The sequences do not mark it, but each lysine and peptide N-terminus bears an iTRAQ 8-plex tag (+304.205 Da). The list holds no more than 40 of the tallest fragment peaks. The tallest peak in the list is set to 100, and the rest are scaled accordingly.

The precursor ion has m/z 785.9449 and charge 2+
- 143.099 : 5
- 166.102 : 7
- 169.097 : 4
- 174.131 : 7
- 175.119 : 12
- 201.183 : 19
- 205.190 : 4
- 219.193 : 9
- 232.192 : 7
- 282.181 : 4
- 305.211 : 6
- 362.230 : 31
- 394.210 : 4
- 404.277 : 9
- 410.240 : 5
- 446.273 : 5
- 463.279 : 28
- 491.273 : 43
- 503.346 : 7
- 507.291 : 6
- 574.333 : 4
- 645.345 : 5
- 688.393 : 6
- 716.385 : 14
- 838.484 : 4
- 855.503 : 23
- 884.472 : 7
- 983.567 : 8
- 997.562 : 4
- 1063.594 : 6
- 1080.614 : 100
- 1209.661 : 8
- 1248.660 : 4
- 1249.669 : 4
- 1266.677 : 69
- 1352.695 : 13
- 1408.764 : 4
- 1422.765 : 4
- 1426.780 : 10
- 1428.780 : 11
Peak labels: 175.119: y1, 446.273: y4, 574.333: y5, 855.503: y8, 983.567: y10, 1080.614: y11, 1209.661: y12, 362.230: b1, 491.273: b2, 645.345: b4, 716.385: b5, 884.472: b7, 997.562: b8, 838.484: y8-NH3, 1063.594: y11-NH3, 1266.677: b11-NH3, 463.279: a2, 688.393: a5, 169.097: internal AP, 282.181: internal PAI, 394.210: internal PGAPA, 410.240: internal PAIQ, 507.291: internal PGAPAI, 305.211: intact tag
First choice: GEPGAPAIQTGIR, 0.99
Chemical formula: C61[13C]7H115N20[15N]O21 | Theoretical neutral mass: 1569.8782 Da | Explained intensity: 76% | Bonds covered: 9 of 12 | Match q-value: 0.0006 | Species: Bos taurus | Order not shown by the fragments: P6-A7, T10-I12

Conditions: Sample organism: Bos taurus. The peptides result from digestion with trypsin. Fragmentation by HCD; spectra measured on LTQ Orbitrap.